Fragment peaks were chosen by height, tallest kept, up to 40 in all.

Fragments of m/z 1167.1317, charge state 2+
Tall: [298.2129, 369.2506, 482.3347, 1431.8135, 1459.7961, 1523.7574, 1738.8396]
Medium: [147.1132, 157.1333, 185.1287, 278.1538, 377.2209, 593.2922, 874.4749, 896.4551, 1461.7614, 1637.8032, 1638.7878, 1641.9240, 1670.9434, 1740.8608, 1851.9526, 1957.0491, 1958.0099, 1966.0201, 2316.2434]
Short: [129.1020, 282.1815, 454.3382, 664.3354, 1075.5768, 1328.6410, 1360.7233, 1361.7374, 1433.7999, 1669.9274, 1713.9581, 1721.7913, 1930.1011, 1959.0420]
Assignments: no assignments
Candidate peptides: no reliable match
Neutral mass: 2332.249 Da

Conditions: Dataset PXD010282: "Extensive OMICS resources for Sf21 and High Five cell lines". Species listed for the study: Spodoptera frugiperda and Trichoplusia ni. Experimental condition: strain: High Five; material: cells; extract: tryptic peptides, high pH reversed-phase prefractionated; method: MaxQuant Andromeda peak list, HCD FTMS. Proteolysis was carried out with trypsin. Processing: isotope clusters collapsed and converted to charge 1; other peaks left as measured.